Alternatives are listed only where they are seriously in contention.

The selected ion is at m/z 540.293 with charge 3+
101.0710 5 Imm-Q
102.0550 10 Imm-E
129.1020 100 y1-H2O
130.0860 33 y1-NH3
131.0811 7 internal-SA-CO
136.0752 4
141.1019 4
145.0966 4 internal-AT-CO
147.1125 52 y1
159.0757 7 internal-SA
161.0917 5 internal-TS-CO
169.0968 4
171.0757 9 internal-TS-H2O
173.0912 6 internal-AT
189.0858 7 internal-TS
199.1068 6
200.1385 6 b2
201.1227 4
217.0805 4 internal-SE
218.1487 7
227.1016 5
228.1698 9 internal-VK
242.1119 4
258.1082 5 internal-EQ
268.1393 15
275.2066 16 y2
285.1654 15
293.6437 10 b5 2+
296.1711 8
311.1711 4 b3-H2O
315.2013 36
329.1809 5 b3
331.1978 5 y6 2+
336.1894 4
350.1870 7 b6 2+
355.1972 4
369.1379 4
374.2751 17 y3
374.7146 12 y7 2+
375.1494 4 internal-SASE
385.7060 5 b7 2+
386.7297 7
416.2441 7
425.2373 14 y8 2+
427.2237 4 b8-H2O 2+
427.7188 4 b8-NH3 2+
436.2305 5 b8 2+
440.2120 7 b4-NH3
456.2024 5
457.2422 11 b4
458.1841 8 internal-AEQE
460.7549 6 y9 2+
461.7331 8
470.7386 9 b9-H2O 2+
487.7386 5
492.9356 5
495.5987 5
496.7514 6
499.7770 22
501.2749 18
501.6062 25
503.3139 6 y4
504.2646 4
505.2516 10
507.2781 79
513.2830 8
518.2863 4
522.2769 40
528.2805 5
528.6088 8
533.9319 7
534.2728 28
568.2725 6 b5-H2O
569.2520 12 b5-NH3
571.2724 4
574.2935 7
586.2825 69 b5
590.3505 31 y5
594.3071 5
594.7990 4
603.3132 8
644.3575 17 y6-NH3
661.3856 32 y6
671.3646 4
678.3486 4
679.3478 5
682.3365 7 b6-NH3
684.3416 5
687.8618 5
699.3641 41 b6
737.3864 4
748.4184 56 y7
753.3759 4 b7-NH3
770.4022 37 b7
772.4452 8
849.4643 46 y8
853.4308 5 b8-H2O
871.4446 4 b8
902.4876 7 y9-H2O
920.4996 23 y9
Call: KAEQELATSASEVKK
Certainty: 0.99
Other possibilities: none
Modified residues: none
Chemical formula: C68H119N19O26
Matched intensity: 63%
Backbone bonds with an ion: 13 of 14

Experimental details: This sample is of Marchantia polymorpha origin. The sample: run type: fraction series; material: thallus with rhizoids; pooled conditions: Tak-1, Tak-2, Mpfer-1, Mpmri-1; extract: strong cation exchange fractionation; fraction: SCX fraction 7. Protease for the digest: trypsin. Mass spectrometer: Q Exactive Plus. Fragmentation method: HCD.